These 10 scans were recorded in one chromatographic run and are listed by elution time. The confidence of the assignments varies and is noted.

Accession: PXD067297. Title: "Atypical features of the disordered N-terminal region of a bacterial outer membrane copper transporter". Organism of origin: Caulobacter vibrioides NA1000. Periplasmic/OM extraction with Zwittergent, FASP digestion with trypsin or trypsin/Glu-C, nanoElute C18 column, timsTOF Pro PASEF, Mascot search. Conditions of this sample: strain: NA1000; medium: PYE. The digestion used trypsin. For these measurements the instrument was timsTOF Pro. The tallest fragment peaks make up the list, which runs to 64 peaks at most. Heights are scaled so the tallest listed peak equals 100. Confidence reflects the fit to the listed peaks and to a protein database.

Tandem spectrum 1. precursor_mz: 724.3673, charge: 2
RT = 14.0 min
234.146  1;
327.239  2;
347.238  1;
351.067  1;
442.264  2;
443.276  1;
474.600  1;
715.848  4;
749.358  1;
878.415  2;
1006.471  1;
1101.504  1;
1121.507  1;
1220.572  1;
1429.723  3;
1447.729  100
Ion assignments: 234.146 y2; 749.358 y7; 878.415 y8; 1006.471 y9; 1121.507 y10; 1220.572 y11; 327.239 b3; 442.264 b4; 1101.504 b10; 715.848 prec-NH3++; 1447.729 prec
Shortlist: {"KVVDQETGEDLSK": "fairly high"}
Theoretical neutral mass: 1446.7202 Da
Organism: Caulobacter vibrioides
Observed mass: 1446.720 Da
Cleavage: one end was not made by the enzyme
Order not shown by the fragments: K1-V2, T7-D10, S12-K13

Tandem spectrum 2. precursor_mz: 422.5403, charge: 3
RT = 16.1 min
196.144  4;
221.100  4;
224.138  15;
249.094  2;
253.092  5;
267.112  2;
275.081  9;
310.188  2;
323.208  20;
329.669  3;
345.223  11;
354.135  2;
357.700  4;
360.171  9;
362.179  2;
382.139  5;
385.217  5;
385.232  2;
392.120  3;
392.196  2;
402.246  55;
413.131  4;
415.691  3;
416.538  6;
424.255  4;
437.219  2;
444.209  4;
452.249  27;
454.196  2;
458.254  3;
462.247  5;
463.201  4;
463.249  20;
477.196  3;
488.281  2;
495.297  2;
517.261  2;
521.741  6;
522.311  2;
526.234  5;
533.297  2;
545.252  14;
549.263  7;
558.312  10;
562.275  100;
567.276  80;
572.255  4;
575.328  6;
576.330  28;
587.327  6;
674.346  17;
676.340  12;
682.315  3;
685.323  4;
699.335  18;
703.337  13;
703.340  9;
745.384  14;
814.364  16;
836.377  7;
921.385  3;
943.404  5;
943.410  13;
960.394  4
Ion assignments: -
Shortlist: none found
Observed mass: 1264.599 Da

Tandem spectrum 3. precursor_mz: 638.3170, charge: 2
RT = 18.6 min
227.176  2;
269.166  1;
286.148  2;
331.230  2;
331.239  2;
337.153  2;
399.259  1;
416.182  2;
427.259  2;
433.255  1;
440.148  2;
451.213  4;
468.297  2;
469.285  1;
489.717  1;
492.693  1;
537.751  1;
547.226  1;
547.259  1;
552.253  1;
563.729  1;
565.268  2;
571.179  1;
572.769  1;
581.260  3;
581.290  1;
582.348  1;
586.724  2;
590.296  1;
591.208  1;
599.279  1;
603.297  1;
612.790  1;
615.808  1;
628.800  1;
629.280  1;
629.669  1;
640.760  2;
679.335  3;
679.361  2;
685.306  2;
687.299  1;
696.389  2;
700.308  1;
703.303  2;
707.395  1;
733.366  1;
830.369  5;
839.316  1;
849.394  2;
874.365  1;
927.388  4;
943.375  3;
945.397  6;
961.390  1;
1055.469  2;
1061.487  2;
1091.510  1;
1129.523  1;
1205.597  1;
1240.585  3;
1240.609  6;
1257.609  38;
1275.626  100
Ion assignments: 331.230 y3; 468.297 y4; 696.389 y7; 489.717 y9++; 1091.510 y10; 451.213 b4; 945.397 b9; 1129.523 b11; 565.268 b11++; 679.361 y7-NH3; 961.390 y9-NH3; 537.751 y10-NH3++; 927.388 b9-H2O; 1275.626 prec
Shortlist: {"ALIEENGGHIAK, carrying an aluminium ion in place of three protons (+23.958 Da) at an undetermined site": "low"}
Observed mass: 1274.619 Da

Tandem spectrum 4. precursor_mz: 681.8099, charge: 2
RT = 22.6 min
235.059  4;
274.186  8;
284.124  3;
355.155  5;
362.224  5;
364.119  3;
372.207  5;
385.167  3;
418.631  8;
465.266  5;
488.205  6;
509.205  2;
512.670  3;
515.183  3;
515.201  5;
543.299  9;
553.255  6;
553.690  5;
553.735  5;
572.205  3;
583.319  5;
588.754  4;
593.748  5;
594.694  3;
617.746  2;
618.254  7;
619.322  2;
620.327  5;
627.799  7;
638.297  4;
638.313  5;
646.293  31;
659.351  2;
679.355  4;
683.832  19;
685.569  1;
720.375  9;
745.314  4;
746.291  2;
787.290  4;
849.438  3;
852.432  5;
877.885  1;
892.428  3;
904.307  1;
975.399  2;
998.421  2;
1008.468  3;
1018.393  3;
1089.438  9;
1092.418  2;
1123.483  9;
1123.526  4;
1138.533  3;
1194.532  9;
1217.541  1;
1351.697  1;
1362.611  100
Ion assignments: 274.186 y2; 619.322 y5; 720.375 y6; 1008.468 y8; 1123.483 y9; 1194.532 y10; 646.293 y11++; 355.155 b4; 515.201 b5; 1089.438 b10; 553.735 y9-NH3++; 588.754 y10-H2O++; 1362.611 prec; 284.124 internal-PAD
Shortlist: {"APADC(cam)QTMVDVR": "high"}
Theoretical neutral mass: 1361.6068 Da
Organism: Caulobacter vibrioides
Observed mass: 1361.605 Da
Cleavage: one end was not made by the enzyme
Order not shown by the fragments: M8-D10, V11-R12

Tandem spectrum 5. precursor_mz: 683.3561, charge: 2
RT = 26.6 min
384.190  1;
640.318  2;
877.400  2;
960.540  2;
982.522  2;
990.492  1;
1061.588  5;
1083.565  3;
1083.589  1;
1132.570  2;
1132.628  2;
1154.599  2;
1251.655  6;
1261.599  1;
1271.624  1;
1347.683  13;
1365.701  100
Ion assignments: 640.318 y6; 982.522 y10; 1083.565 y11; 1154.599 y12; 1251.655 y13; 384.190 b4; 877.400 b9; 990.492 b10; 1132.570 b12; 1365.701 prec
Shortlist: {"NPATGATIEIAASK plus a sodium ion in place of a proton (+21.982 Da), site not determined": "low"}
Observed mass: 1364.698 Da

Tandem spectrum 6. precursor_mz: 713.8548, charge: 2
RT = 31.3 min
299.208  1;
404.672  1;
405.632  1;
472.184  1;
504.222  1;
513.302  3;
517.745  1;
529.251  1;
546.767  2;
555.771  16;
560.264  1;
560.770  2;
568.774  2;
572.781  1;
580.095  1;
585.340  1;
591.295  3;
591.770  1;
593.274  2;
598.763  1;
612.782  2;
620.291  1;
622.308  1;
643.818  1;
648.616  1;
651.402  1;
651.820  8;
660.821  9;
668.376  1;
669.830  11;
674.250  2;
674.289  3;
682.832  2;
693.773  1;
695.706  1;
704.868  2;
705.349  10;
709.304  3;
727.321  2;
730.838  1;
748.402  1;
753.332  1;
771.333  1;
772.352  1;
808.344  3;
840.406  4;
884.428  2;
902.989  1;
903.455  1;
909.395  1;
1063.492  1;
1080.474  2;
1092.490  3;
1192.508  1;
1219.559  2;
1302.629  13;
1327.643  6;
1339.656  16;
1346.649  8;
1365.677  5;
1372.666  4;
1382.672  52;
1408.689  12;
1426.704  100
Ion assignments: 771.333 y7; 884.428 y8; 1327.643 y13; 1080.474 b11; 753.332 y7-H2O; 591.295 y12-NH3++; 705.349 prec-NH3++; 1426.704 prec
Shortlist: {"VEGTGVLGDEVTVK + an aluminium ion in place of three protons (+23.958 Da) (site open)": "low"}
Observed mass: 1425.695 Da

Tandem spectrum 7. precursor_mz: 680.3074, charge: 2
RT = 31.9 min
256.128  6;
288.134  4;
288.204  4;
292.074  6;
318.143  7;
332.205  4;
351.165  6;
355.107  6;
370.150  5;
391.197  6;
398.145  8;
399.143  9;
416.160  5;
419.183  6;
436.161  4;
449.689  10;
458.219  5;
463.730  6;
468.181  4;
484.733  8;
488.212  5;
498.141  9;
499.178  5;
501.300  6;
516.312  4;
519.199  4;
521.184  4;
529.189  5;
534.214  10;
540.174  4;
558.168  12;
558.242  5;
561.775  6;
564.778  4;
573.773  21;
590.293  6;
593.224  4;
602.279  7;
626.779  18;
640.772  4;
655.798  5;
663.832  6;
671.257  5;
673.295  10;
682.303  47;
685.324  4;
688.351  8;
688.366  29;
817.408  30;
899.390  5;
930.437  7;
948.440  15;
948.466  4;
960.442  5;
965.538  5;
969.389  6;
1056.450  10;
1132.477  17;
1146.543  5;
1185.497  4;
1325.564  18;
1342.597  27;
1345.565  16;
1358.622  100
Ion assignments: 419.183 y3; 558.168 y4; 671.257 y5; 449.689 y7++; 1132.477 y9; 391.197 b3; 590.293 b5; 1056.450 b9; 1185.497 b10; 558.242 y9-NH3++
Shortlist: {"NIYAQVIDDER with an aluminium ion in place of three protons (+23.958 Da); the site is not settled": "low"}
Observed mass: 1358.600 Da

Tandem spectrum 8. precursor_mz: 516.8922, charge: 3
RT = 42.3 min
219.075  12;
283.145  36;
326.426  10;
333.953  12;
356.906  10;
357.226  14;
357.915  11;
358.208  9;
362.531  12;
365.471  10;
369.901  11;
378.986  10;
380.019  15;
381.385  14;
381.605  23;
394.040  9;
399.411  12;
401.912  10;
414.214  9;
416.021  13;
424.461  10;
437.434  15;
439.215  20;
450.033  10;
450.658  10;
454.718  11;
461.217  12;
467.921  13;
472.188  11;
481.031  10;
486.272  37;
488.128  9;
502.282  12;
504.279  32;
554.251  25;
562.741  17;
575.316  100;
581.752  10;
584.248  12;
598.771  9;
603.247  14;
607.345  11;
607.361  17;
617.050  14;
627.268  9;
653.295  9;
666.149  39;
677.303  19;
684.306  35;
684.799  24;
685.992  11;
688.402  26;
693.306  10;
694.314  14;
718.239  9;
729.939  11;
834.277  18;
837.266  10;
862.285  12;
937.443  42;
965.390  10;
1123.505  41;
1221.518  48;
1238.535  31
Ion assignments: 504.279 y4; 575.316 y5; 688.402 y6; 1123.505 y10; 1238.535 y11; 693.306 y12++; 357.226 y3-H2O; 358.208 y3-NH3; 486.272 y4-H2O; 1221.518 y11-NH3; 684.306 y12-H2O++; 684.799 y12-NH3++; 283.145 a2
Shortlist: {"YFDGEPVIAEISR plus an iron(III) ion in place of three protons (+52.911 Da), site not determined": "fairly high"}
Organism: Caulobacter vibrioides
Observed mass: 1547.655 Da

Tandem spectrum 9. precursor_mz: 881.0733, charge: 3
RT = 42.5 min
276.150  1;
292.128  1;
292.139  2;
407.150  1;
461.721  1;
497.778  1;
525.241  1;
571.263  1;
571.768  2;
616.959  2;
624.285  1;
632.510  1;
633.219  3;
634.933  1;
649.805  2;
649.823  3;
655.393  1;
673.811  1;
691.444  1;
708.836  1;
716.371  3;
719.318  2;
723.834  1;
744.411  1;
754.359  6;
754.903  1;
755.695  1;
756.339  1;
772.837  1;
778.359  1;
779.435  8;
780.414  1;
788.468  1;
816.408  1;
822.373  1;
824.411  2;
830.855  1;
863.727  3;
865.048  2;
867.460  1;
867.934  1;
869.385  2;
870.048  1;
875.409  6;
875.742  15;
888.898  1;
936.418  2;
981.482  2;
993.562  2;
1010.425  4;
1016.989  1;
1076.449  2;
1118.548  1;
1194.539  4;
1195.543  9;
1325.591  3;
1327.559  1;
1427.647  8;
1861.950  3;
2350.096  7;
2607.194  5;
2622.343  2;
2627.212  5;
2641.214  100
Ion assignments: 276.150 y2; 754.359 y6; 867.460 y7; 981.482 y8; 649.805 y11++; 2350.096 y21; 292.128 b2; 407.150 b3; 571.263 b10++; 830.855 b15++; 633.219 b6-NH3; 1010.425 b9-H2O; 1194.539 b11-H2O; 1195.543 b11-NH3; 1325.591 b12-H2O; 1427.647 b13-NH3; 875.409 prec-NH3+++; 875.742 prec-NH3+++ isotope
Shortlist: {"QYN(deam)GEGIQHLAMTTDNIYDTVEK": "fairly high"}
Theoretical neutral mass: 2640.2014 Da
Organism: Caulobacter vibrioides
Observed mass: 2640.198 Da
Order not shown by the fragments: Q1-Y2, G4-L10, A11-M12, T13-D15, Y18-V21, E22-K23

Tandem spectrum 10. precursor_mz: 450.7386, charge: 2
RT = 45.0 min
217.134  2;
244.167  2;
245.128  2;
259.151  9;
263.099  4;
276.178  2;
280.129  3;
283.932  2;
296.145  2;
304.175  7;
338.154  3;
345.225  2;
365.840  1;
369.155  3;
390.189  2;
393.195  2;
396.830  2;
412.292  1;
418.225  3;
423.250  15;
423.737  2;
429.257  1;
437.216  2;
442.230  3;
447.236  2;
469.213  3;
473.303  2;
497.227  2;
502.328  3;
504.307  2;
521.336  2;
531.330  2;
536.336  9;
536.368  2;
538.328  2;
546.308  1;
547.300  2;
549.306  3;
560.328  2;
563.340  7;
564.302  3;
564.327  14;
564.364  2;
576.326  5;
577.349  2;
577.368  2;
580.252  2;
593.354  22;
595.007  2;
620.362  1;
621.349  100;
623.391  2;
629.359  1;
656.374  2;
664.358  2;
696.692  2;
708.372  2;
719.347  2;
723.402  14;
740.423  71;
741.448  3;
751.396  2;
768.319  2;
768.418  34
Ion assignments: 280.129 y2; 304.175 b2; 564.327 b4; 621.349 b5; 768.418 b6; 263.099 y2-NH3; 547.300 b4-NH3; 751.396 b6-NH3; 276.178 a2; 423.250 a3; 536.336 a4; 593.354 a5; 740.423 a6; 442.230 prec-NH3++
Shortlist: {"RFFLGFN": "fairly high"}
Theoretical neutral mass: 899.4654 Da
Organism: Caulobacter vibrioides
Observed mass: 899.463 Da
Cleavage: one end was not made by the enzyme
Order not shown by the fragments: R1-F2, F3-L4